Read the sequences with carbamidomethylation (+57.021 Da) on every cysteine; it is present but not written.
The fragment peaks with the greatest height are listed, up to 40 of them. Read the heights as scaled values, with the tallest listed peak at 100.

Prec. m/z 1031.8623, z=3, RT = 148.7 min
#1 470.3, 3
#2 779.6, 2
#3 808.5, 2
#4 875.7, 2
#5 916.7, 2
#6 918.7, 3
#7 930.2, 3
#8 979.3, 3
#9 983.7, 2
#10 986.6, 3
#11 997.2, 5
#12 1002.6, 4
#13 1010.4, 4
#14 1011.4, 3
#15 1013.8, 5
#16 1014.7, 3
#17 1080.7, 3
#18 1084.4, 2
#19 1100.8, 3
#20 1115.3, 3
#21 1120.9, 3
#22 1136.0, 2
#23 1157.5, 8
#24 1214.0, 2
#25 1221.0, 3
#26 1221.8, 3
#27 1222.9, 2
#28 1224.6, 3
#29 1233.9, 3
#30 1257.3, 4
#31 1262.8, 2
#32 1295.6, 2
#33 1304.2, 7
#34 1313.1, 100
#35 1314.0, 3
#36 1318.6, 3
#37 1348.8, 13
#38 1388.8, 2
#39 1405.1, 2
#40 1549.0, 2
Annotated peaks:
470.3 b(5)
930.2 y(16)^2+
986.6 y(17)^2+
1100.8 y(19)^2+
1313.1 y(23)^2+
1388.8 y(12)
ID: LGDLAPTLLDLLNVEQP(ox)EDM(ox)TGESLIKH
Match confidence: 0.20
Lower-ranked matches: LGDLAPTLLDLLNVEQPEDM(ox)TGESLIKH(ox) 0.10; anything else 0.70
The doubt is over which residue is modified.

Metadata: Taxonomy: Staphylococcus aureus subsp. aureus str. Newman. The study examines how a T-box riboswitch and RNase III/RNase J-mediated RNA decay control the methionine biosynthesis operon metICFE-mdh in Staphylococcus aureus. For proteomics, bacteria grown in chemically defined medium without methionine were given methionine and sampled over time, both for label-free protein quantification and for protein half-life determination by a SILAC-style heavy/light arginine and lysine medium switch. Sample conditions: strain: Newman; material: cells; medium: chemically defined medium without methionine; treatment: methionine addition after methionine deprivation; dose: 10 mM methionine; time: 60 min after methionine addition; method: Orbitrap Elite, label-free. Proteins were proteolysed with trypsin. Fragmentation was carried out by CID. Fragments were measured at unit resolution, so match them within 0.5 m/z.